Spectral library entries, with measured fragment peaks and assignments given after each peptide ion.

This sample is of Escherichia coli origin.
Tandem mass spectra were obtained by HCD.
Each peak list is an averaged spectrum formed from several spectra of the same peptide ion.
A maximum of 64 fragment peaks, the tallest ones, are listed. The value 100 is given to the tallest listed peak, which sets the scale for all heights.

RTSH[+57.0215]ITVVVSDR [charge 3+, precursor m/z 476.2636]
  90.095|13
  92.564|2
  110.072|12 [immonium H]
  112.087|5 [immonium R-NH3]
  115.087|3
  116.071|4
  120.081|3
  129.102|7
  130.086|2
  136.076|3
  137.104|2
  137.117|11
  158.092|9 [y1-NH3+]
  159.092|3
  167.056|8
  167.093|50
  168.077|8
  171.149|5 [internal VV-CO]
  173.128|6 [internal TV-CO]
  175.119|33 [y1+]
  185.127|5
  199.144|5 [internal VV]
  201.124|8 [internal TV]
  203.066|2 [internal SD]
  225.043|9
  232.140|2
  235.119|2
  239.095|10
  241.135|2
  247.135|7
  247.627|8
  254.125|2
  255.133|2
  256.141|100
  261.133|3 [b4-H2O++]
  261.624|3 [b4-NH3++]
  270.138|94 [b4++]
  273.119|5 [y2-NH3+]
  295.103|2
  296.197|2
  299.062|6
  300.192|5 [internal TVV]
  301.163|2
  312.682|2
  317.193|7 [a3+]
  326.680|5 [b5++]
  344.204|3
  345.188|16 [b3+]
  355.190|3
  360.151|8 [y3-NH3+]
  361.182|2
  368.198|20 [b6-H2O++]
  377.178|6 [y3+]
  377.204|8 [b6++]
  403.736|3
  417.733|3 [b7-H2O++]
  426.738|3 [b7++]
  459.219|3 [y4-NH3+]
  539.268|3 [b4+]
  575.315|14 [y5+]
  674.384|11 [y6+]
  731.405|2
  775.431|18 [y7+]
  888.515|6 [y8+]
Conf.: high